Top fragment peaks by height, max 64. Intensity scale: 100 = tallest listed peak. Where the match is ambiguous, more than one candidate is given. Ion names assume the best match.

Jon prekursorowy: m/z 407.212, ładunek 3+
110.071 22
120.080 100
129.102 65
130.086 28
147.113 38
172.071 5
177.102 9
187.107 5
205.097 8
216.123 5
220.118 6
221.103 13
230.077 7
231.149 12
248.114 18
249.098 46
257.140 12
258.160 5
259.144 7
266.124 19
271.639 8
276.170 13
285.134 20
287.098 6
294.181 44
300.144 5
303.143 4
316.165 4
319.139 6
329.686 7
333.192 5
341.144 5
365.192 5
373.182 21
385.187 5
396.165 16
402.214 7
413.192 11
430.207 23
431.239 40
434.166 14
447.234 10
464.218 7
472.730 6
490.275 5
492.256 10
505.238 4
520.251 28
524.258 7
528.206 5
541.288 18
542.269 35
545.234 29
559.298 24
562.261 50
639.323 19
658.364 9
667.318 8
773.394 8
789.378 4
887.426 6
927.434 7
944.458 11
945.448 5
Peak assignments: Imm-H 110.071; Imm-F 120.080; y1-H2O 129.102; y1-NH3 130.086; y1 147.113; GN internal 172.071; FG-CO internal 177.102; FG internal 205.097; y3^2+ 216.123; ND internal 230.077; HF-CO internal 257.140; b2-H2O 258.160; b2-NH3 259.144; QH internal 266.124; y4-NH3^2+ 271.639; b2 276.170; HF internal 285.134; GND internal 287.098; y2 294.181; b3-NH3 316.165; FGN internal 319.139; y5^2+ 329.686; b3 333.192; VQH internal 365.192; QHF internal 413.192; b4-NH3 430.207; y3 431.239; FGND internal 434.166; b4 447.234; y8-NH3^2+ 464.218; y8^2+ 472.730; y4-H2O 541.288; y4-NH3 542.269; b5-NH3 545.234; y4 559.298; b5 562.261; y5 658.364; y6 773.394; y8-NH3 927.434; y8 944.458
Top hit: KFGNDVQHFK - almost certain
Modifications: none
Theoretical neutral mass: 1218.6146 Da
Explained intensity: 74%
Cleavages seen: 8 of 9
Protein match: Growth factor receptor-bound protein 2 (GRB2, P62993)
Protein positions: 100-109
Protein's organism: Homo sapiens
Observed mass: 1218.614 Da

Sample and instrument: The sample comes from Homo sapiens. The fragmentation method was HCD.